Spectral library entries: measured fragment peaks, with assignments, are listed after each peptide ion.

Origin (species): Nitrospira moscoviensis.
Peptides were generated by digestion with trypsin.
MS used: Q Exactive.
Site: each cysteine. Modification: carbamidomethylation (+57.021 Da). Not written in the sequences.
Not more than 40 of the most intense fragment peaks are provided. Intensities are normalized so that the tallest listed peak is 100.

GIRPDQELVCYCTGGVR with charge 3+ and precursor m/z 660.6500
143.117	7	a2
158.091	4	y1-NH3
171.112	4	b2
175.118	29	y1
181.096	6	?
218.094	5	?
260.105	7	int(VC)
296.105	20	int(CY-CO)
324.100	10	int(CY)
327.211	15	b3
341.146	5	int(PDQ)
388.228	20	y4
390.183	4	b7-NH3^2
398.700	13	b7^2
432.734	5	?
441.245	5	?
455.241	10	b8^2
471.264	4	y5-H2O
486.702	5	y8^2
489.276	31	y5
539.291	28	b5
632.277	6	y6-NH3
649.306	60	y6
667.345	17	b6
680.258	4	?
768.400	17	a7
796.391	100	b7
812.368	53	y7
874.453	7	?
881.493	17	?
895.459	5	?
909.474	55	b8
955.388	5	?
956.411	4	?
972.396	86	y8
980.550	18	a9
1008.541	25	b9
1071.467	25	y9
1073.456	5	?
1168.576	4	b10
Match confidence: secure, 99%

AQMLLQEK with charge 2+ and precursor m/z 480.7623
70.066	55	?
72.081	16	?
72.520	15	?
72.524	42	?
72.528	14	?
84.081	85	imm K-NH3
86.097	66	imm L/I
88.040	17	?
89.071	66	?
92.913	12	?
96.946	12	?
104.053	89	imm M
110.071	40	?
119.048	21	?
120.081	18	?
129.102	100	y1-H2O
130.086	14	y1-NH3
136.075	82	?
141.102	18	?
147.112	16	y1
153.591	14	?
165.054	60	?
166.049	17	?
169.096	16	?
175.118	22	?
182.081	55	?
183.076	40	b2-NH3
200.101	56	b2
217.136	29	?
240.135	17	?
245.130	25	?
258.145	16	y2-H2O
386.201	18	y3-H2O
387.186	21	y3-NH3
404.209	12	y3
470.393	13	?
517.291	14	y4
630.379	15	y5
717.343	17	?
761.410	24	y6
Match confidence: secure, 99%

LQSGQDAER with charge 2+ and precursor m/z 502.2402
70.066	18	?
72.593	26	?
84.081	7	?
86.097	100	imm L/I
86.101	9	?
91.058	9	?
101.071	8	imm Q
112.087	6	imm R-NH3
113.072	5	?
129.102	19	?
131.117	33	?
143.117	9	?
147.112	12	?
149.044	11	?
167.055	33	?
175.118	35	y1
181.529	5	?
197.473	5	?
208.097	6	?
218.150	5	?
225.122	14	b2-NH3
235.289	5	?
239.093	5	?
242.149	22	b2
243.133	6	?
260.196	6	?
271.175	6	?
275.207	9	?
299.060	54	?
304.161	6	y2
344.975	17	?
359.028	10	?
375.198	12	y3
410.973	6	?
415.034	9	?
436.694	9	y8-H2O^2
470.333	8	?
605.504	5	?
675.297	9	y6
762.331	48	y7
Match confidence: secure, 99%

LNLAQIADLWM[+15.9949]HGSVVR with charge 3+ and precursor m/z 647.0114
157.132	10	int(LA-CO)
159.090	16	imm W
175.118	25	y1
183.112	25	?
185.128	8	int(LA)
197.127	9	?
200.102	33	int(AQ)
200.138	20	a2
201.122	9	?
211.106	18	b2-NH3
214.154	12	int(QI-CO)
228.112	8	?
228.133	100	b2
242.147	9	int(QI)
296.196	8	?
301.035	7	?
313.185	17	int(LAQ)
327.686	6	y6^2
341.217	23	b3
367.233	11	?
462.250	7	?
494.244	9	y8^2
517.307	25	y5
518.782	6	y9-CH4SO^2
550.787	11	y9^2
612.320	7	?
644.318	7	?
654.364	37	y6
723.389	7	?
724.385	7	?
737.404	23	y7-CH4SO
756.377	7	?
801.401	8	y7
923.484	20	y8-CH4SO
987.473	14	y8
1036.557	6	?
1151.579	7	?
1222.611	12	?
1223.623	15	?
1286.640	9	y11
Match confidence: secure, 99%